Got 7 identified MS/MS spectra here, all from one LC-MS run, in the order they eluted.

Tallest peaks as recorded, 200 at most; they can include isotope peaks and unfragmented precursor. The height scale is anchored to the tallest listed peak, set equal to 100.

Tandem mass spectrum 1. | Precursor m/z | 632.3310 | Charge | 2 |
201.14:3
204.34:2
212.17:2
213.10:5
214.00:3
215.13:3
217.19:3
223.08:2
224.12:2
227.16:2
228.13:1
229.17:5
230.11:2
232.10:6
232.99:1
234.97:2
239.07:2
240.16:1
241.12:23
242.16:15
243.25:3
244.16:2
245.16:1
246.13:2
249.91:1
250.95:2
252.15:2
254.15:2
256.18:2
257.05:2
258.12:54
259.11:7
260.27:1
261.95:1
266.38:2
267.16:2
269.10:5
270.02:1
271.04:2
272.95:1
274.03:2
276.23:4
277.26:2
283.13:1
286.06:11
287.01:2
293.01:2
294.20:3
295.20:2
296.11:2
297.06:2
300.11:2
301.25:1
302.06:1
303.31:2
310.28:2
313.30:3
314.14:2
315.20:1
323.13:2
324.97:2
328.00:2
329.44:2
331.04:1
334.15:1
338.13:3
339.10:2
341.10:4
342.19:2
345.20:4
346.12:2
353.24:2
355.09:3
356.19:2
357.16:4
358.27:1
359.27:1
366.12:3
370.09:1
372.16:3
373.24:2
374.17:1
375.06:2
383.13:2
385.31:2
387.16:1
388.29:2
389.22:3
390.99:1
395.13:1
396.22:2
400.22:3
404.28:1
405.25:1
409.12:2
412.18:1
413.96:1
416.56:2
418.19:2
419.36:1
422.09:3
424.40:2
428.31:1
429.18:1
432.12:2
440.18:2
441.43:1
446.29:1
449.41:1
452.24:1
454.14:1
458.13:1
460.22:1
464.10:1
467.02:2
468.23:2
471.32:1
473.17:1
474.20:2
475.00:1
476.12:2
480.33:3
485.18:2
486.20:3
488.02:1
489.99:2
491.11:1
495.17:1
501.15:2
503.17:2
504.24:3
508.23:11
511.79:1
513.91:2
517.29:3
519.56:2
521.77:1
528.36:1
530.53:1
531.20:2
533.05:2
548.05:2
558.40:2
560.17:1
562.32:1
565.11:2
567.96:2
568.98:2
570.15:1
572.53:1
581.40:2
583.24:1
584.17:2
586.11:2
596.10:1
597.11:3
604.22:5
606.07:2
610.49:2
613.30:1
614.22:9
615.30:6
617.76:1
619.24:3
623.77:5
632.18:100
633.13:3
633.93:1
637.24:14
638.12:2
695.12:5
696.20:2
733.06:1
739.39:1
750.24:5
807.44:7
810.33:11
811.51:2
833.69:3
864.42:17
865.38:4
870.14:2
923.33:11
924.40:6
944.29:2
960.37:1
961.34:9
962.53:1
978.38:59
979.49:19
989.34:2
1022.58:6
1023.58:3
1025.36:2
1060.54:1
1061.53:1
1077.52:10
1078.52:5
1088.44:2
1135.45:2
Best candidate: WVNGGIEYIGR
ID confidence: 99%
Not ruled out: -
Formula: C58H86N16O16; Theoretical neutral mass: 1262.6408 Da; Intensity explained: 32%; Backbone bonds with an ion: 8 of 10; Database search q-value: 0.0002; Protein's organism: Bacillus subtilis; Residues whose order the peaks leave open: G5-I6, G10-R11
Marked peaks: 232.10 (y2); 345.20 (y3); 508.23 (y4); 637.24 (y5); 807.44 (y7); 864.42 (y8); 978.38 (y9); 1077.52 (y10); 286.06 (b2); 400.22 (b3); 961.34 (y9-NH3); 269.10 (b2-NH3); 383.13 (b3-NH3); 440.18 (b4-NH3); 258.12 (a2); 372.16 (a3); 638.12 (y5 13C); 865.38 (y8 13C); 962.53 (y9-NH3 13C); 979.49 (y9 13C); 1078.52 (y10 13C)

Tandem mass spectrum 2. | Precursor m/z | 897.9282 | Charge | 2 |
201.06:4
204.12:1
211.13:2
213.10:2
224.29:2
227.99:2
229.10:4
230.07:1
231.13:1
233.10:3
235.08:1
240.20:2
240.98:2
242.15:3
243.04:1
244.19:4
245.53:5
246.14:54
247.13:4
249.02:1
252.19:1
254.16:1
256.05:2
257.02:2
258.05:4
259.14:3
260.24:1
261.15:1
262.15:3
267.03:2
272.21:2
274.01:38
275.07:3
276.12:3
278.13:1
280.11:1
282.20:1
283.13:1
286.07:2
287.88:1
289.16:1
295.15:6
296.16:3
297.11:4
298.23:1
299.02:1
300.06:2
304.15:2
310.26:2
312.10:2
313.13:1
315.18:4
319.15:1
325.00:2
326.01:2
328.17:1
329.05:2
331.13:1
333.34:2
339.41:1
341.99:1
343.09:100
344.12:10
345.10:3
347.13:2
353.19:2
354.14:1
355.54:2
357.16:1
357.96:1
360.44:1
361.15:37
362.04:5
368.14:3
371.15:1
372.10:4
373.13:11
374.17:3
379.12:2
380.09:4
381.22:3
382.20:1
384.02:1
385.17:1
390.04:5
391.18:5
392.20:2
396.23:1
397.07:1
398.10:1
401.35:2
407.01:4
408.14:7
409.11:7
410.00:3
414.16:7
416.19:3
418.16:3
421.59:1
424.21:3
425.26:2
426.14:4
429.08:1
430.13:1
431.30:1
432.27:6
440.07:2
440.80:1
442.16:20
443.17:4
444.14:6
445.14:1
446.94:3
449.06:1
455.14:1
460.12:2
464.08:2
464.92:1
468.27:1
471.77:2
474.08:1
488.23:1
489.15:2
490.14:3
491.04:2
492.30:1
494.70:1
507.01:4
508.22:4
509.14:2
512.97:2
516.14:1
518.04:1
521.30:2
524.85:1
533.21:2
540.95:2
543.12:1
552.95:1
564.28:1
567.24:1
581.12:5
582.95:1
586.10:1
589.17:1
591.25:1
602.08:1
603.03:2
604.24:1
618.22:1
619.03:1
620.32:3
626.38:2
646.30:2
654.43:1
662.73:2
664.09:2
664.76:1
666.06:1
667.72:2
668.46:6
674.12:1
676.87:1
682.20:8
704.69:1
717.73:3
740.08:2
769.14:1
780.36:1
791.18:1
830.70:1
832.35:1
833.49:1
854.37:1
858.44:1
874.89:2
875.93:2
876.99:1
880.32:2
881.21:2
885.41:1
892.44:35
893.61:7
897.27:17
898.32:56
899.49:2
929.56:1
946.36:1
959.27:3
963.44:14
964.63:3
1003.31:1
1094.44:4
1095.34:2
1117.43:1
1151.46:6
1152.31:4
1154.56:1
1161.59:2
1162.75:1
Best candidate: C(cam)LSVPSGMAPITYNER
ID confidence: 99%
Not ruled out: -
Formula: C76H123N21O25S2; Theoretical neutral mass: 1793.8440 Da; Intensity explained: 43%; Backbone bonds with an ion: 10 of 15; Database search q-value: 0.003; Protein's organism: Bacillus subtilis; Residues whose order the peaks leave open: C1-L2, V4-S6, P10-I11, E15-R16
Marked peaks: 304.15 (y2); 418.16 (y3); 581.12 (y4); 682.20 (y5); 892.44 (y7); 963.44 (y8); 1094.44 (y9); 1151.46 (y10); 274.01 (b2); 361.15 (b3); 256.05 (b2-H2O); 343.09 (b3-H2O); 442.16 (b4-H2O); 246.14 (a2); 362.04 (b3 13C); 893.61 (y7 13C); 964.63 (y8 13C); 1095.34 (y9 13C); 1152.31 (y10 13C)

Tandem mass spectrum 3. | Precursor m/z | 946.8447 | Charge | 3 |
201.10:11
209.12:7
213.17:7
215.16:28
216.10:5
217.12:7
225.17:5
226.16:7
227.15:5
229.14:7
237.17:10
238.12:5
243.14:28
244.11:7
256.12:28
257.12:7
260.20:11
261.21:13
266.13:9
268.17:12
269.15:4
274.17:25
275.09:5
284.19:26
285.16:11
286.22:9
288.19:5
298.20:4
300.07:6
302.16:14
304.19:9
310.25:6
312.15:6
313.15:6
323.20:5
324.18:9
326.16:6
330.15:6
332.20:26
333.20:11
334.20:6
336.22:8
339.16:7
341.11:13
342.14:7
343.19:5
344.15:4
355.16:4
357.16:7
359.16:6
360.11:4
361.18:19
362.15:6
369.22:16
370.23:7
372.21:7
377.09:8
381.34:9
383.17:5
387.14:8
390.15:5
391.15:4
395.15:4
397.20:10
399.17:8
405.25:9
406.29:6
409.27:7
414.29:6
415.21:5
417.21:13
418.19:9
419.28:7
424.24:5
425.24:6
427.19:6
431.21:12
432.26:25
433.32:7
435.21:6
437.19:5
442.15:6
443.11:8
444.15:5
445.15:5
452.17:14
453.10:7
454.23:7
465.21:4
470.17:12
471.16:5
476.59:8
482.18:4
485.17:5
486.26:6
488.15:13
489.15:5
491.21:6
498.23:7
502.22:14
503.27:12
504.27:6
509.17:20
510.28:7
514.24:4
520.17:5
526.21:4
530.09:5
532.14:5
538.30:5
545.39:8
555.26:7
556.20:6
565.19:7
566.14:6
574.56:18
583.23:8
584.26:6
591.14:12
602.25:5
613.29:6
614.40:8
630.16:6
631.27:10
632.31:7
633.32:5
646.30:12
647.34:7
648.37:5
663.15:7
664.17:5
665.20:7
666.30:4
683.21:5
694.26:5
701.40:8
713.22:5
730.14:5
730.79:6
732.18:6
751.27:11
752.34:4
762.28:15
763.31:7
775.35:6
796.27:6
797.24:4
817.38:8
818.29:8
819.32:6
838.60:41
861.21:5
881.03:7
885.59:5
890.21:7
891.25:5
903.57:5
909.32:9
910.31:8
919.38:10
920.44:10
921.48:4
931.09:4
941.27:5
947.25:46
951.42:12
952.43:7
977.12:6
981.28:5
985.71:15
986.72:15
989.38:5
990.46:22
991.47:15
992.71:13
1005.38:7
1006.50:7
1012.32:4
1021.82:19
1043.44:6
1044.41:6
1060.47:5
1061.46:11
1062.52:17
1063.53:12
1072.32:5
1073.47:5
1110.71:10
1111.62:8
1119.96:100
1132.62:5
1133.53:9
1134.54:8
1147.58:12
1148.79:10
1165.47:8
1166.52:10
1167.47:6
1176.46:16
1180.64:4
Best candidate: ELFPDITVHVVEPAGSPVLSGGKPGAHK
ID confidence: 90%
Not ruled out: -
Formula: C129H204N34O38; Theoretical neutral mass: 2837.5076 Da; Intensity explained: 14%; Backbone bonds with an ion: 12 of 27; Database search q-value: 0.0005; Protein's organism: Bacillus subtilis; Residues whose order the peaks leave open: E1-L2, P4-D5, T7-A14, G15-S16, P17-V18, G21-K23, P24-G25, H27-K28
Marked peaks: 284.19 (y2); 355.16 (y3); 509.17 (y5); 751.27 (y8); 838.60 (y9); 951.42 (y10); 1147.58 (y12); 646.30 (y14^2); 1062.52 (y22^2); 243.14 (b2); 390.15 (b3); 602.25 (b5); 266.13 (y2-H2O); 1133.53 (b10-H2O); 215.16 (a2); 510.28 (y5 13C); 752.34 (y8 13C); 952.43 (y10 13C)

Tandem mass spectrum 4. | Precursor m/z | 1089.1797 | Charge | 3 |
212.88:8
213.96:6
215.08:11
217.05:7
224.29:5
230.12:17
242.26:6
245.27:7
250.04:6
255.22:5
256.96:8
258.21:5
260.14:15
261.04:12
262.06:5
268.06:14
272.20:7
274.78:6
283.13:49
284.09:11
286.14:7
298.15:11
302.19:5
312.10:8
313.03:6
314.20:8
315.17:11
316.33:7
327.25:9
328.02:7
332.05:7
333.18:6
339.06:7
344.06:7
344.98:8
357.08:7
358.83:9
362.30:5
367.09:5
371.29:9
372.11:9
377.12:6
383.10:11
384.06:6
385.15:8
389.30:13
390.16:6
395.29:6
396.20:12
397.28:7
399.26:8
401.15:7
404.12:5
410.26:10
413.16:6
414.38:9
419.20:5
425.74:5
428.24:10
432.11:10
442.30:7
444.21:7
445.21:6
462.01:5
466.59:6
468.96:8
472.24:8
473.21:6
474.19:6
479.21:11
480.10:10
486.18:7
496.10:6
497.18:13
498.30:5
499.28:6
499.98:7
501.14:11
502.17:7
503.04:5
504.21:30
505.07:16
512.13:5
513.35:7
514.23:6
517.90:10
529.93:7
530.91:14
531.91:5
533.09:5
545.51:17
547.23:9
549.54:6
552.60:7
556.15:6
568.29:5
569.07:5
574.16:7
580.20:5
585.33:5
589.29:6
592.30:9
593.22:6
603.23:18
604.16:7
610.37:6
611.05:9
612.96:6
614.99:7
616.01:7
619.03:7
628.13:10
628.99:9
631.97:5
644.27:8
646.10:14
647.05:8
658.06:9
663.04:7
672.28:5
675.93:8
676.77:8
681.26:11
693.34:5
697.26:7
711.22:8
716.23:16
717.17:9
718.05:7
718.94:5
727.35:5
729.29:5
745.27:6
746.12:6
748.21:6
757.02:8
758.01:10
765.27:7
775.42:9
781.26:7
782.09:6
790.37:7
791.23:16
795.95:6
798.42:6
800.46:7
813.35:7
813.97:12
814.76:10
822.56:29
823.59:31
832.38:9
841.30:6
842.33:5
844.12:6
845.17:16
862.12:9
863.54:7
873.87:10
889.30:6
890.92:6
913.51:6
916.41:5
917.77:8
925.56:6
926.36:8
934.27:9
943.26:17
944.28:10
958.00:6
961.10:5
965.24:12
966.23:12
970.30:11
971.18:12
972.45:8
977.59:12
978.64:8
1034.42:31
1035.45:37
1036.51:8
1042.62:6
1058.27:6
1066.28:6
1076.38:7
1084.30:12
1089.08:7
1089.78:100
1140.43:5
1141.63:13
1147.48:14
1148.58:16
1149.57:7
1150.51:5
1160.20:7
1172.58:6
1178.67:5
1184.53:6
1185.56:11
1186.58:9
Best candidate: VDTQSDESVDTC(cam)PSTPGQLTLGNM(ox)LVDELK
ID confidence: 99%
Not ruled out: -
Formula: C134H221N35O55S2; Theoretical neutral mass: 3264.5014 Da; Intensity explained: 13%; Backbone bonds with an ion: 12 of 29; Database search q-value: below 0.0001; Protein's organism: Bacillus subtilis; Residues whose order the peaks leave open: V1-D2, T3-Q4, S5-D6, E7-D10, T11-P13, S14-T15, P16-T20, G22-M24, D27-E28, L29-K30
Marked peaks: 260.14 (y2); 504.21 (y4); 603.23 (y5); 716.23 (y6); 1034.42 (y9); 1147.48 (y10); 822.56 (y15^2); 916.41 (y17^2); 215.08 (b2); 444.21 (b4); 646.10 (b6); 1076.38 (b10); 845.17 (b8-NH3); 943.26 (b9-H2O); 604.16 (y5 13C); 717.17 (y6 13C)

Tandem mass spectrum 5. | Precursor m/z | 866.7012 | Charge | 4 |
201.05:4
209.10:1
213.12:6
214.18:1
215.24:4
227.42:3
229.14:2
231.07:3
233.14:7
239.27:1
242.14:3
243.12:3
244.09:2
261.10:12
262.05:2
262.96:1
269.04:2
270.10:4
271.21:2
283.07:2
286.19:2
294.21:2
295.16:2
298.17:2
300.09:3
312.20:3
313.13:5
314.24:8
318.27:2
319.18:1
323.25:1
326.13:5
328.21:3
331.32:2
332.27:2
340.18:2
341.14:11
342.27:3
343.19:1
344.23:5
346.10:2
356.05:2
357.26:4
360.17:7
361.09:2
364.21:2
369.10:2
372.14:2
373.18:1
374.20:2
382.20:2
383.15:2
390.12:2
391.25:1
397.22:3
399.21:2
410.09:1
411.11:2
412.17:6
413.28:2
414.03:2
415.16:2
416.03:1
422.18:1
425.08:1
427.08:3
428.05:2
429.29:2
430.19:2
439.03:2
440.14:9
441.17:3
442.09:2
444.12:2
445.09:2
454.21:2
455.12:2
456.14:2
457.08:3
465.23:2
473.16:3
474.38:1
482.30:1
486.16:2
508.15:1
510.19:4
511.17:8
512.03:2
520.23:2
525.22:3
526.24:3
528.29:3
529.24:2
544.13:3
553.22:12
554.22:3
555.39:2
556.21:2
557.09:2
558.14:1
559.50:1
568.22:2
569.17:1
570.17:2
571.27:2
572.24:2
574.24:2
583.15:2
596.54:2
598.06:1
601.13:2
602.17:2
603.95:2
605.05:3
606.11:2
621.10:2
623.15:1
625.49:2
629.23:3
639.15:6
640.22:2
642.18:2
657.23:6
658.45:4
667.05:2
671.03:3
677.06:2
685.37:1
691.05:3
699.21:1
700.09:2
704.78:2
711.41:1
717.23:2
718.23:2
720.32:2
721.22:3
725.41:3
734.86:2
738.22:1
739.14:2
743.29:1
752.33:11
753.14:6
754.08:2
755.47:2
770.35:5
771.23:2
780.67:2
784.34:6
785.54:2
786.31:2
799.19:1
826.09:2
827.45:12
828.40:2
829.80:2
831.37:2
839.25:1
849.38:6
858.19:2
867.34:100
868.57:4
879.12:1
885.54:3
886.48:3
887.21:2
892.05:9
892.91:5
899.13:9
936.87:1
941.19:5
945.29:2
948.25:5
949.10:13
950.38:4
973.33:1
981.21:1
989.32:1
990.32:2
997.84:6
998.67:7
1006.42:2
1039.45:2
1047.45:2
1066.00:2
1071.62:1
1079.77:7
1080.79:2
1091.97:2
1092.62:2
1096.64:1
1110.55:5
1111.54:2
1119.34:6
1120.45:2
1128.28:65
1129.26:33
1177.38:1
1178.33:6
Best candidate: LAELTELPDGAVPYVLESGEGDRLLTGDQLHR
ID confidence: 98%
Not ruled out: -
Formula: C151H243N41O52; Theoretical neutral mass: 3462.7631 Da; Intensity explained: 24%; Backbone bonds with an ion: 13 of 31; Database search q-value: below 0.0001; Protein's organism: Bacillus subtilis; Residues whose order the peaks leave open: L1-E3, L4-T5, P8-G10, V15-L16, S18-D28, L30-R32
Marked peaks: 213.12 (y3^2); 553.22 (y4); 827.45 (y15^2); 892.05 (y16^2); 997.84 (y18^2); 1079.77 (y19^2); 1128.28 (y20^2); 314.24 (b3); 528.29 (b5); 657.23 (b6); 770.35 (b7); 1039.45 (b10); 1110.55 (b11); 639.15 (b6-H2O); 849.38 (b8-H2O); 511.17 (b5-NH3 or b10-H2O^2); 752.33 (b7-H2O or y20^3); 554.22 (y4 13C); 640.22 (b6-H2O 13C); 771.23 (b7 13C); 1111.54 (b11 13C)

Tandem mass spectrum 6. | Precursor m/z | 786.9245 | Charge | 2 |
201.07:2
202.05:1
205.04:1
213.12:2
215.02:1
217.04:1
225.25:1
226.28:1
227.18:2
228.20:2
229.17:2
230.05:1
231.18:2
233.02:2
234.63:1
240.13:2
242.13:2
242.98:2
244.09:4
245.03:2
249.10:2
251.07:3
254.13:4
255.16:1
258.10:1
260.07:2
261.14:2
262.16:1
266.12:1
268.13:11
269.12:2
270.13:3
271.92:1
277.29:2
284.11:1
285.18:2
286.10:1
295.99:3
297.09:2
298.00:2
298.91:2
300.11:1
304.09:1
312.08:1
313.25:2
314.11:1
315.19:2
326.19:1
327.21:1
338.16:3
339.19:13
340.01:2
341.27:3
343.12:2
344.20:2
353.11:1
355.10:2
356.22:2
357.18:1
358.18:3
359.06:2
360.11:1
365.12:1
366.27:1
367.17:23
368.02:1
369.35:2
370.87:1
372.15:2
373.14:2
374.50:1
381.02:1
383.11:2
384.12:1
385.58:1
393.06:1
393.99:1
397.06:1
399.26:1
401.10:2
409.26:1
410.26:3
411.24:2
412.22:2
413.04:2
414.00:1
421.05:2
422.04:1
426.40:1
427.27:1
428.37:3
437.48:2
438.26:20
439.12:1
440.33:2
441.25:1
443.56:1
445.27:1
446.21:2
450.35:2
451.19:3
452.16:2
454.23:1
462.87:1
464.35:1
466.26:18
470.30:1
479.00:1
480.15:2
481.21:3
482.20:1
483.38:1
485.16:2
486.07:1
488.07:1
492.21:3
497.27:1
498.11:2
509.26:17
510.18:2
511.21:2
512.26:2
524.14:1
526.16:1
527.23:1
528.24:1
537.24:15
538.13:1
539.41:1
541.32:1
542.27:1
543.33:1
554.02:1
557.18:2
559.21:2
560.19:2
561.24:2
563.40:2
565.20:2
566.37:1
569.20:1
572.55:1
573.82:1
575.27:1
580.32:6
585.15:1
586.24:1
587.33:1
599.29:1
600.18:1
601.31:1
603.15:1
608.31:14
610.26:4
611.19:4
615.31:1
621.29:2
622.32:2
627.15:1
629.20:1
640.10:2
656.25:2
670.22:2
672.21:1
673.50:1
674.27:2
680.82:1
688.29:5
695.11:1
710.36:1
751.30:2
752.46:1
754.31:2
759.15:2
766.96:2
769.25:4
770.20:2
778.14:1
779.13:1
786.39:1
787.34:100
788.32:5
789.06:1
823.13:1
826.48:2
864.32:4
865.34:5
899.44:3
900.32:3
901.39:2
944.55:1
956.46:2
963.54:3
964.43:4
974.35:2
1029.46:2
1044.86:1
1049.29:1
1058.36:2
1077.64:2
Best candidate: (pyro)-QALSNLVNEGLLYR
ID confidence: 90%
Not ruled out: -
Formula: C70H113N19O22; Theoretical neutral mass: 1571.8308 Da; Intensity explained: 7%; Backbone bonds with an ion: 7 of 13; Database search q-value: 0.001; Protein's organism: Bacillus subtilis; Residues whose order the peaks leave open: Q1-L3, N5-L6, N8-E9, G10-L11, Y13-R14
Marked peaks: 338.16 (y2); 451.19 (y3); 621.29 (y5); 864.32 (y7); 963.54 (y8); 295.99 (b3); 383.11 (b4); 610.26 (b6); 365.12 (b4-H2O); 480.15 (b5-NH3); 268.13 (a3); 355.10 (a4)

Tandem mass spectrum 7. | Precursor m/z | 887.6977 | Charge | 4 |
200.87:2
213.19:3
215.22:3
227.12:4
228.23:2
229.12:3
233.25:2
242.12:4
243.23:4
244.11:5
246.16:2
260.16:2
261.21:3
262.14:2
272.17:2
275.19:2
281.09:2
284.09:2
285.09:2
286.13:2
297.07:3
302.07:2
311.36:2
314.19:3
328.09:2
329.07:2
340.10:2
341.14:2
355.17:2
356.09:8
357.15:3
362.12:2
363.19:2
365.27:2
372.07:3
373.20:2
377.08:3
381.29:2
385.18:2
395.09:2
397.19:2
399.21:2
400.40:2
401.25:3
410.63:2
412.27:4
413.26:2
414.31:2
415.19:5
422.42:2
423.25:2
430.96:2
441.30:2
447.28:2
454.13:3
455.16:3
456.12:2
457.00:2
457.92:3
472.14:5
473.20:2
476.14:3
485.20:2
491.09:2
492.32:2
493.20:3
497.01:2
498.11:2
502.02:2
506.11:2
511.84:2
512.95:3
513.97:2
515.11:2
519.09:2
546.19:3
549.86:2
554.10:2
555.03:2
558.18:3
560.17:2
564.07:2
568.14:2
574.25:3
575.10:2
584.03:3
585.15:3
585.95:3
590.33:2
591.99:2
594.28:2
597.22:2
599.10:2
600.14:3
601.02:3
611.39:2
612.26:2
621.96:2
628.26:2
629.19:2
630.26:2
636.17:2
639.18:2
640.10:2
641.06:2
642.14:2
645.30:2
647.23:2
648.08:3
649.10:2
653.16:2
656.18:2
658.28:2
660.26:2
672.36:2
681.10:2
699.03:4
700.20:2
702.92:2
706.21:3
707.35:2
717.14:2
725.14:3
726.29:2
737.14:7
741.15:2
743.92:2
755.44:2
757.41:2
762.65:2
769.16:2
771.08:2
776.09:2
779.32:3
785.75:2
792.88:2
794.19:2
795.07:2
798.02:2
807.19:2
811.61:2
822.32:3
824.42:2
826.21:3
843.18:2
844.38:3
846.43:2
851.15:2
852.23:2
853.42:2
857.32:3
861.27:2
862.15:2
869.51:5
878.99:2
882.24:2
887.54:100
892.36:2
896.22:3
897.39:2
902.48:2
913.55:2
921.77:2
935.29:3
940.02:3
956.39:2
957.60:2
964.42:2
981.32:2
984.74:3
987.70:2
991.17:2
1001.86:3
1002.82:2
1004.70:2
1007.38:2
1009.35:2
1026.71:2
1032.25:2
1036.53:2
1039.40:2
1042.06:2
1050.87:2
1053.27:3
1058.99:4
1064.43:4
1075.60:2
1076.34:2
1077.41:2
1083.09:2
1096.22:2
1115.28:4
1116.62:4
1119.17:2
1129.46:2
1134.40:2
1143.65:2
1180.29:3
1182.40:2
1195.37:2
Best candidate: C(cam)NPVLLEPIMKVEVVIPEEYMGDIMGDITSR
ID confidence: 90%
Not ruled out: -
Formula: C155H255N37O49S4; Theoretical neutral mass: 3546.7482 Da; Intensity explained: 6%; Backbone bonds with an ion: 13 of 30; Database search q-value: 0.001; Protein's organism: Bacillus subtilis; Residues whose order the peaks leave open: C1-P3, V4-L5, L6-E7, P8-I9, M10-V12, E13-I16, P17-Y20, G26-D27, I28-R31
Marked peaks: 476.14 (y4); 648.08 (y6); 779.32 (y7); 892.36 (y8); 1007.38 (y9); 1064.43 (y10); 1195.37 (y11); 857.32 (y15^2); 1077.41 (y19^2); 372.07 (b3); 584.03 (b5); 826.21 (b7); 1036.53 (b9)

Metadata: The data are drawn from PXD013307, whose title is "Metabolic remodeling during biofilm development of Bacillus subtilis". Taxon: Bacillus subtilis subsp. subtilis NCIB 3610 = ATCC 6051 = DSM 10. Sample conditions: strain: NCIB 3610; material: pellicle biofilm cells; time: 32 h. The protein sample was treated with trypsin for digestion. Precursor fragmentation: HCD. Fragment m/z values are accurate only to about 0.5.